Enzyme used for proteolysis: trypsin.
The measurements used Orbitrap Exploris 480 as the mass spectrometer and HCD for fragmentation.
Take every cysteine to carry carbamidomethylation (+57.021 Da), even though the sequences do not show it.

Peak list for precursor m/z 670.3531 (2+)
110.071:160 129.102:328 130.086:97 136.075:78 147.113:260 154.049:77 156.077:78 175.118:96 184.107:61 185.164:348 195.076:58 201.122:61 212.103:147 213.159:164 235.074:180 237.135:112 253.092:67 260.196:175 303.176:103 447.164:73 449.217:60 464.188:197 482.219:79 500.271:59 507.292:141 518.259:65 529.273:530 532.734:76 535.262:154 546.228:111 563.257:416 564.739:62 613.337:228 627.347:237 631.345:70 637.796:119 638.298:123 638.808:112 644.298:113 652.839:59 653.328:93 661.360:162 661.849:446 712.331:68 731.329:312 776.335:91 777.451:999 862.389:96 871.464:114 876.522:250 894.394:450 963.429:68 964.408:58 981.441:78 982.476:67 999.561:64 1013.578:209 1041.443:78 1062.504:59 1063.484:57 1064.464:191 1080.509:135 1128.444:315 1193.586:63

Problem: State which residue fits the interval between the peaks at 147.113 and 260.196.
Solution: The gap comes to 113.083. The residue that fits is leucine or isoleucine (L/I), residue mass 113.084.

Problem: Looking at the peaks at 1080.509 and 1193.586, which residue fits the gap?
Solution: Gap: 113.077 | Match: leucine or isoleucine (L/I) | Residue mass: 113.084

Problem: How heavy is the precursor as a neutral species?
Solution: First m/z − 1.00728, then × 2: 1338.692 Da.

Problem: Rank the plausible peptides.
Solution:
  NPDHVPYGTVIK (0.99)

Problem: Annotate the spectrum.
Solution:
110.071 imm(H)
129.102 y1-H2O
130.086 y1-NH3
136.075 imm(Y)
147.113 y1
184.107 a2
195.076 b2-NH3
201.122 int(TV)
212.103 b2
237.135 int(HV)
253.092 int(DH)
260.196 y2
447.164 b4-NH3
449.217 int(PDHV)
464.188 b4
482.219 b9-H2O²⁺
507.292 y9²⁺
518.259 int(PYGTV)
535.262 a5
546.228 b5-NH3
563.257 b5
613.337 y11²⁺
631.345 int(PYGTVI)
777.451 y7
862.389 b8-H2O
876.522 y8
963.429 b9-H2O
964.408 b9-NH3
981.441 b9
1013.578 y9
1062.504 b10-H2O
1063.484 b10-NH3
1080.509 b10
1193.586 b11
Probably co-isolated: VLSM[Oxidation]YSDPEQR (2+), giving y1 175.118, b2 213.159, y2 303.176, y4 529.273, y5 644.298, y6 731.329, y7 894.394